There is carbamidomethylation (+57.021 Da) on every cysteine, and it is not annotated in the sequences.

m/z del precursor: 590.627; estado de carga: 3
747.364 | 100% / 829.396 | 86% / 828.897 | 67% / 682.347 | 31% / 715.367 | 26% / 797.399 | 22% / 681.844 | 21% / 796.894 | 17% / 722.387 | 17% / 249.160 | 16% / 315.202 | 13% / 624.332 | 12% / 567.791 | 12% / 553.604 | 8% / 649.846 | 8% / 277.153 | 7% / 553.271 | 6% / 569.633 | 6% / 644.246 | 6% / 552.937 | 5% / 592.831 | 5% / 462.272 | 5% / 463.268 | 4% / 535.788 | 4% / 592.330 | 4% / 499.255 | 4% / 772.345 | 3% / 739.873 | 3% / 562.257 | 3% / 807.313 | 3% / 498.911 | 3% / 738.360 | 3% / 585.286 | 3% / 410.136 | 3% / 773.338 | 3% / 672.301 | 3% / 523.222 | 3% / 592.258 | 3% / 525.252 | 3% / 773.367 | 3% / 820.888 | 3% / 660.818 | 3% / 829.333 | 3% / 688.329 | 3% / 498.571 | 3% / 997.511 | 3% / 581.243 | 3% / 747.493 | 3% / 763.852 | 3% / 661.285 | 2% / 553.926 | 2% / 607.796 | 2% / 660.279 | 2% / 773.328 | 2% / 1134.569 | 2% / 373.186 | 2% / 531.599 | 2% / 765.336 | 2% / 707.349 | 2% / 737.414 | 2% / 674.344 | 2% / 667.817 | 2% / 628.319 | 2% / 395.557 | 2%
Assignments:
249.16 a2
277.15 b2
315.20 y3
373.19 int. M[Oxidation]KP
410.14 int. YMD
462.27 y4
499.26 y8²⁺
523.22 b4
535.79 y9-CH4SO²⁺
552.94 y13³⁺
553.27 y13³⁺ iso1
553.60 y13³⁺ iso2
567.79 y9²⁺
592.33 y10-CH4SO²⁺
592.83 y10-CH4SO²⁺ iso1
624.33 y10²⁺
649.85 y11-CH4SO²⁺
681.84 y11²⁺
682.35 y11²⁺ iso1
715.37 y12-CH4SO²⁺
722.39 y6
738.36 y12-H2O²⁺
747.36 y12²⁺
773.37 b6
796.89 y13-CH4SO²⁺
797.40 y13-CH4SO²⁺ iso1
828.90 y13²⁺
829.40 y13²⁺ iso1
997.51 y8
1134.57 y9
Match: IYMDIHM[Oxidation]KPYFPAK, probability 99%
Molecular formula: C84H124N18O20S2; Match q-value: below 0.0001; Neutral mass: 1768.859 Da; Stretches of unproven order: M7-K8, P9-Y10, P12-K14

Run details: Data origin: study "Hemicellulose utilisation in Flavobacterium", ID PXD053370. Species of origin: Flavobacterium sp. F52. Sample details: strain: DSM2064 (UW101); material: whole cells; medium: minimal A medium with glucose. The digestion used trypsin. For these measurements the instrument was Orbitrap Fusion.